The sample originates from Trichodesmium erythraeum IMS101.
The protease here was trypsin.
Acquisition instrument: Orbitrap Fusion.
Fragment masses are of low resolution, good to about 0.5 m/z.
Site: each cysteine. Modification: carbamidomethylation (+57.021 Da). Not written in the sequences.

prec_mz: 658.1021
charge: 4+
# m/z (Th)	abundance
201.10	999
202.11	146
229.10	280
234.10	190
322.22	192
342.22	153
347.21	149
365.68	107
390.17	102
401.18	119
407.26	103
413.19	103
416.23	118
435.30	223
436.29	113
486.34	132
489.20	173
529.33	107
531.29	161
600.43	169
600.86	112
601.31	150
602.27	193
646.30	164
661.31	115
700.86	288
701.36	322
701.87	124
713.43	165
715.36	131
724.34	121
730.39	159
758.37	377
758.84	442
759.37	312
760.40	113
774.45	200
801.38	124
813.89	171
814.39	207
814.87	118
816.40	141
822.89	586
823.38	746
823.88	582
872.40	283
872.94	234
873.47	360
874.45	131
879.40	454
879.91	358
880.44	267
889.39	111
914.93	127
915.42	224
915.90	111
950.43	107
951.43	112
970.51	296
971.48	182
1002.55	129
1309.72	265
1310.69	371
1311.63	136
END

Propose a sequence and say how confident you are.
VM(ox)ELLQAAIEDTVSREDLAILQR, probability 99%

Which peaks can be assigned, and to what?
y14++ (823.38) | y15++ (879.40) | y13++ (758.37) | y12++ (701.36) | b8+ (872.40) | b2-H2O+ (229.10) | y16++ (915.42) | b5+ (602.27) | b4+ (489.20) | y5+ (600.43) | y6+ (713.43) | b6+ (730.39) | b13++ (715.36) | b7+ (801.38) | y3+ (416.23) | y10++ (600.86) | y4+ (529.33)

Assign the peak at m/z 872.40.
The peak at m/z 872.40 is assigned to b8+, which represents the first 8 residues (VMELLQAA), charge 1+.

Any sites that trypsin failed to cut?
Missed cleavages: 1; C-terminal to R15.